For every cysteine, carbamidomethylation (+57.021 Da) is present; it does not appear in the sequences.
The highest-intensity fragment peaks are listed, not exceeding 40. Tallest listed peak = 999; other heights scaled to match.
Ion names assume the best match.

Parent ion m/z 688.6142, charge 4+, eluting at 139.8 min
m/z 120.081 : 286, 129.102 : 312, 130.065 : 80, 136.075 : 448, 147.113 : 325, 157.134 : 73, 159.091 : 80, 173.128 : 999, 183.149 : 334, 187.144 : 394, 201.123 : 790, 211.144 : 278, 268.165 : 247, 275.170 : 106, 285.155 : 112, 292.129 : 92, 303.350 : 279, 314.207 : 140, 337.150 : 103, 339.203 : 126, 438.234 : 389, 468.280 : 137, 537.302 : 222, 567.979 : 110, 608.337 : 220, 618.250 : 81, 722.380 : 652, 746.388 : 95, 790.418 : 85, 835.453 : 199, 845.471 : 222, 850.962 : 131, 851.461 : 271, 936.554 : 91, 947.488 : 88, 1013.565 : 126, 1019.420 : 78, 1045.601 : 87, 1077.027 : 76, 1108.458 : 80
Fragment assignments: y1 +K = 147.11; y2 +Q = 275.17; y3 +Y = 438.23; y4 +V = 537.30; y5 +A = 608.34; y6 +N = 722.38; y7 +I = 835.45; y9 +PL = 1045.60; y17 2+ = 947.49; y20 2+ +GDS = 1077.03; b2 +TV = 201.12; b3 +I = 314.21; y1-H2O = 129.10; b5-H2O = 468.28; a2 = 173.13; internal-PL-CO = 183.15; internal-PL = 211.14; internal-NAV = 285.16; internal-YQ = 292.13; immonium F = 120.08; immonium Y = 136.08
Peptide candidates:
1) TVIATIGDSTFFHSGTAPLINAVYQK - good, 90%
Modifications: none
Precursor error: -0.1 ppm
Backbone bonds with an ion: 12 of 25
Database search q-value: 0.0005

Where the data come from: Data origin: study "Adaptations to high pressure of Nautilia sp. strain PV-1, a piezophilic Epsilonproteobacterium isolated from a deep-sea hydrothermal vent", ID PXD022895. Sample species: Nautilia sp. PV-1. Cells lysed in Laemmli buffer with sonication and urea, SDS-PAGE gel bands trypsin-digested, peptides desalted on a precolumn and separated on a 75 µm nano column; label-free spectral counting on Q Exactive HF with nanoelectrospray. Digestion was done with trypsin. Measurements were performed with Q Exactive HF as the instrument.